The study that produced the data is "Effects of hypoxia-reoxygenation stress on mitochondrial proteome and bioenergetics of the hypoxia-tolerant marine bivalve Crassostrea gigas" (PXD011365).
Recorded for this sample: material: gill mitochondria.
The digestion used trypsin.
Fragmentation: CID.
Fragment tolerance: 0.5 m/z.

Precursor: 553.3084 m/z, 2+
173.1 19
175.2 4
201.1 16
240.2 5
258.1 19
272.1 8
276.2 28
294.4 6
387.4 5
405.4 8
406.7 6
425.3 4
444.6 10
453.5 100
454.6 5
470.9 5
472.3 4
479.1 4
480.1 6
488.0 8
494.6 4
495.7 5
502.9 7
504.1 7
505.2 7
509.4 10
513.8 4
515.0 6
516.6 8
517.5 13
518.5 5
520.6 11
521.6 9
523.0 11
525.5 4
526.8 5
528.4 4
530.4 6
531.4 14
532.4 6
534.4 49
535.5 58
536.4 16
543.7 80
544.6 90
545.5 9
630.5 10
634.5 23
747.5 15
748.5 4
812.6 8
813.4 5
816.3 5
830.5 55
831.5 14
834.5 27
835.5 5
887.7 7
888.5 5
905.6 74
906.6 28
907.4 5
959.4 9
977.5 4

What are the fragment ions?
453.5 (y8 2+), 544.6 (precursor-H2O 2+), 905.6 (y8), 830.5 (b8), 906.6 (y8 M+1), 276.2 (y2), 834.5 (y7), 634.5 (y5), 258.1 (y2-H2O), 173.1 (a2), 201.1 (b2), 747.5 (y6), 831.5 (b8 M+1), 959.4 (b9), 812.6 (b8-H2O), 272.1 (b3), 502.9 (y9 2+), 835.5 (y7 M+1), 748.5 (y6 M+1), 472.3 (b5)

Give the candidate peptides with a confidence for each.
{"TVASLTKEEK": 0.99}

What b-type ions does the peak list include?
b2, b3, b5, b8 and b9.

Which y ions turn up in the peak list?
y2, y5, y6, y7, y8 and y9.

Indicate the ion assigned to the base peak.
The m/z 453.5 peak is y8 2+, meaning the last 8 residues (ASLTKEEK), charge 2+.

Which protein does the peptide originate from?
Multidrug resistance protein 1 (A0A8W8MIK6), residues 996 to 1005; number of other genes with the same peptide: 2.